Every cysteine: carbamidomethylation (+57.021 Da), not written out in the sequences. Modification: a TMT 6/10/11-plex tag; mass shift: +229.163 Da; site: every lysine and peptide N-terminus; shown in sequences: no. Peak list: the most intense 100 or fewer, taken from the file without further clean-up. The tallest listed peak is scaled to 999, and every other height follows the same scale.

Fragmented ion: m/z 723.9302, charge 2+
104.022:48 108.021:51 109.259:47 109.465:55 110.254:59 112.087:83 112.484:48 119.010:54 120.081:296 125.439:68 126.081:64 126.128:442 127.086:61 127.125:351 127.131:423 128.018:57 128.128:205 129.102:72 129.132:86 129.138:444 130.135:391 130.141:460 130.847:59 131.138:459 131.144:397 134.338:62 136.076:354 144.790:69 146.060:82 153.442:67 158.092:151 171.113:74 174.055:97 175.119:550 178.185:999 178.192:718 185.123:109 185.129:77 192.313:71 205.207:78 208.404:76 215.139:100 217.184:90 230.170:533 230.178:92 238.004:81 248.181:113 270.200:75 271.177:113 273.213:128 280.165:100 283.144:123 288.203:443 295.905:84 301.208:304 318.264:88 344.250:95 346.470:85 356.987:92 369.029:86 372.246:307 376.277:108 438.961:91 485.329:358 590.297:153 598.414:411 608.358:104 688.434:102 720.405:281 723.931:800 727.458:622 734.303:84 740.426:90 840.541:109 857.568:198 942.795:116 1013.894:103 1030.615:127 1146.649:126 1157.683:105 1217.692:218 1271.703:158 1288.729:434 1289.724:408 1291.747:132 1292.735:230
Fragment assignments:
* 175.119 = y1
* 288.203 = y2
* 720.405 = y5
* 1146.649 = y9
* 301.208 = b1
* 372.246 = b2
* 485.329 = b3
* 598.414 = b4
* 727.458 = b5
* 840.541 = b6
* 1030.615 = b7
* 158.092 = y1-NH3
* 271.177 = y2-NH3
* 590.297 = y4-NH3
* 273.213 = a1
* 344.250 = a2
* 723.931 = prec 2+
* 112.087 = imm(R-NH3)
* 230.170 = whole tag
* 126.128 = reporter
* 127.125 = reporter
* 127.131 = reporter
* 128.128 = reporter
* 129.132 = reporter
* 129.138 = reporter
* 130.135 = reporter
* 130.141 = reporter
* 131.138 = reporter
* 131.144 = reporter
First choice: AALLELW(+3.99)ELR
Probability: 90%
Other candidates: none found
Formula: C64[13C]4H112N15[15N]O18; Theoretical neutral mass: 1445.8445 Da; Mass error: +0.9 ppm; Intensity explained: 54%; Cleavages seen: 9 of 9; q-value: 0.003; Neutral mass: 1445.846 Da

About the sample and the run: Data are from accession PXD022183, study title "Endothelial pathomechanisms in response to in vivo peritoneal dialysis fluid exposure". organism=Homo sapiens. The study examines how exposure to conventional glucose-based peritoneal dialysis fluid changes the proteome of peritoneal vascular endothelium. Omental arterioles were micro-dissected from biopsies of children on peritoneal dialysis and of age-matched controls with normal renal function, then compared by TMT multiplexed proteomics; a parallel in vitro endothelial cell model tested dialysis fluid with and without alanyl-glutamine. The digest was prepared with trypsin. Data were collected with HCD fragmentation on Q Exactive.